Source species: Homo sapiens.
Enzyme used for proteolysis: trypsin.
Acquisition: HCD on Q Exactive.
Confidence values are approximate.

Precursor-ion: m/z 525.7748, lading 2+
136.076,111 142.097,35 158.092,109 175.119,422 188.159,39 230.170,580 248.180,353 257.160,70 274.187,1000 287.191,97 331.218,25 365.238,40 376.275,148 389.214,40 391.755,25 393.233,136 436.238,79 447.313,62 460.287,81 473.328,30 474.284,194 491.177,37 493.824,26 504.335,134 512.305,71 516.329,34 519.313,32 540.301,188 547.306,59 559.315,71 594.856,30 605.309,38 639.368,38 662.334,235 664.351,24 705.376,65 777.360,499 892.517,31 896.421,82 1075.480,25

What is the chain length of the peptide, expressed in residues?
7 amino acid residues.

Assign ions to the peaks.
{"175.119": "y1", "274.187": "y2", "389.214": "y3", "287.191": "b1", "547.306": "b3", "662.334": "b4", "777.360": "b5", "158.092": "y1-17", "257.160": "y2-17", "519.313": "a3", "491.177": "internal PYDD", "136.076": "imm Y", "230.170": "whole tag"}

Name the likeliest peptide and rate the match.
[TMT6plex]-GPYDDVR (95%)

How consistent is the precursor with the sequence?
A theoretical m/z of 525.7745 puts the error at +0.6 ppm.

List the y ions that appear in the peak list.
y1, y2 and y3.

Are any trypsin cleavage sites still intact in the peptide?
No site was missed.